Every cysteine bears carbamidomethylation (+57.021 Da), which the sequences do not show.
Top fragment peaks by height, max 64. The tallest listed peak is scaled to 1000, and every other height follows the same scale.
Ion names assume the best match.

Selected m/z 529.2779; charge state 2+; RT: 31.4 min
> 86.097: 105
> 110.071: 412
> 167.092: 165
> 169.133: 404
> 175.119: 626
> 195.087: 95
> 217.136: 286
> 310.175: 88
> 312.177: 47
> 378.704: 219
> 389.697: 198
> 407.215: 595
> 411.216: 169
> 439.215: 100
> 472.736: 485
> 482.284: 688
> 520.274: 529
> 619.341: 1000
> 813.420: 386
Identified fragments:
- 175.119: y1 +R
- 312.177: y2 +H
- 482.284: y4 +GL
- 619.341: y5 +H
- 310.175: y5++
- 378.704: y6++ +H
- 813.420: y7 +G
- 407.215: y7++
- 472.736: y8++ +M
- 439.215: b4
- 217.136: a2
- 411.216: a4
- 520.274: p-H2O++
- 167.092: internal-GH-CO
- 195.087: internal-GH
- 86.097: immonium L/I
- 110.071: immonium H
ID: LMGHHGLHR (secure, 99%)
Mods: none; Elemental formula: C45H72N18O10S; Precursor mass error: +1.2 ppm; Cleavages seen: 7 of 8; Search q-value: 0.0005; Protein: Large ribosomal subunit assembly factor BipA (typA, Q88CY5); Order not fixed by the main ion series: G6-L7

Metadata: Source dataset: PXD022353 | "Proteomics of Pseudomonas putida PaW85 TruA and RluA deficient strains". Taxonomy: Pseudomonas putida KT2440. Sample conditions: strain: PaW85 (KT2440 isogenic); material: whole cells; genotype: wild type; medium: M9 glucose + casamino acids; time: mid-log phase. Protease used: trypsin. What were the spectra measured on? LTQ Orbitrap XL.